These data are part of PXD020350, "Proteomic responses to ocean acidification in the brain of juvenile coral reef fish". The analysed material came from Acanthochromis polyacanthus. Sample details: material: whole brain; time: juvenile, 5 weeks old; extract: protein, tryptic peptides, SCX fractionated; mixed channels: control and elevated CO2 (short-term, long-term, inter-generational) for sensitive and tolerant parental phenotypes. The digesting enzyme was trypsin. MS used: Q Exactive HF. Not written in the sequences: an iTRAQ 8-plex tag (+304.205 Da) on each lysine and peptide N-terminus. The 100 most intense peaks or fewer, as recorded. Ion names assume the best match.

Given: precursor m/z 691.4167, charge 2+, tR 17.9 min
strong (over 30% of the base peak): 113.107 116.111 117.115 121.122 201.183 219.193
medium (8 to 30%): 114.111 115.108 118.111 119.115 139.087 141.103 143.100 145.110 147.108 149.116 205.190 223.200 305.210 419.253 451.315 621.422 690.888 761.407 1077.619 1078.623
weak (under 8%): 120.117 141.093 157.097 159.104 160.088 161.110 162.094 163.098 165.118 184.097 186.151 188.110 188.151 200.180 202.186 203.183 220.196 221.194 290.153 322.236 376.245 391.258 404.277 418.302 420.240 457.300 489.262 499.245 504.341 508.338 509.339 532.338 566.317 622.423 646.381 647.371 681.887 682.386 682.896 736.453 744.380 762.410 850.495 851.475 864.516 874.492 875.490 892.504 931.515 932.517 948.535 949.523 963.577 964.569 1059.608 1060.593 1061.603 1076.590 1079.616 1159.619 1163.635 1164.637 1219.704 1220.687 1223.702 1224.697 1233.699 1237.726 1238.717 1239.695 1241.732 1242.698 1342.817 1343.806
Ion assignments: 451.315: y1, 508.338: y2, 621.422: y3, 736.453: y4, 850.495: y5, 963.577: y6, 419.253: b1, 532.338: b2, 646.381: b3, 761.407: b4, 874.492: b5, 931.515: b6, 744.380: b4-NH3, 391.258: a1, 504.341: a2, 305.210: cleaved tag, 113.107: reporter, 114.111: reporter, 115.108: reporter, 116.111: reporter, 117.115: reporter, 118.111: reporter, 119.115: reporter, 120.117: reporter, 121.122: reporter, 509.339: y2 isotope, 622.423: y3 isotope, 762.410: b4 isotope, 875.490: b5 isotope, 932.517: b6 isotope
Candidate: NLNDLGK
Certainty: near certain
Modified residues: only the fixed ones | Elemental formula: C46[13C]14H104N16[15N]2O18 | Theoretical neutral mass: 1380.8186 Da | Mass error: +0.2 ppm | Cleavages seen: 6 of 6 | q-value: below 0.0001 | From protein: Multifunctional fusion protein (A0A3Q1FBZ5) | Taxon: Acanthochromis polyacanthus | Residues the ladder does not order: none